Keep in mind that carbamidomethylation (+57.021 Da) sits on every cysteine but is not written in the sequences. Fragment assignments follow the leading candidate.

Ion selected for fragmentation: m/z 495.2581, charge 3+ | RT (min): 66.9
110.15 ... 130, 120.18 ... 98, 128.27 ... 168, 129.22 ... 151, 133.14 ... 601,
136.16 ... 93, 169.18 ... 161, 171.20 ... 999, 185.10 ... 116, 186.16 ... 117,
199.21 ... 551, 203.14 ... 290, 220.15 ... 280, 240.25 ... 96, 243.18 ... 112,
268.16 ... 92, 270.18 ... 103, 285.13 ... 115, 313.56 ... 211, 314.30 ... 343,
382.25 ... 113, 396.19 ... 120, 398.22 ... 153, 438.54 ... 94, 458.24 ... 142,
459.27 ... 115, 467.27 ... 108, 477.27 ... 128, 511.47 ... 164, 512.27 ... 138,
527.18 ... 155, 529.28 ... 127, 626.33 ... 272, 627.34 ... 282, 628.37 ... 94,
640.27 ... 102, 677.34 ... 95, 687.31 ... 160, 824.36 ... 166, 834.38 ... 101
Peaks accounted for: {"y1 +N": 133.14, "y2 +S": 220.15, "b2 +VV": 199.21, "b3 +A": 270.18, "b6^2+ +NQI": 313.56, "b8^2+ +IH": 438.54, "y2-NH3": 203.14, "a2": 171.20, "imm. H": 110.15}
Best match: VVANQIIHM[Oxidation]LESN [high]
Mods: oxidation on M9
Molecular formula: C63H106N18O21S
Monoisotopic mass: 1482.7501 Da
Precursor error: +1.6 ppm
Matched intensity: 43%
Cleavages seen: 6 of 12

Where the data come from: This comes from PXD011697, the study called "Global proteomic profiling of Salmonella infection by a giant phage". The sample material stems from Salmonella phage SPN3US. Experimental condition: material: cells; medium: M9CA medium with glucose. Protein cleavage by trypsin. Instrument used: Orbitrap Fusion Lumos. Expect fragment mass errors of up to 0.5 m/z.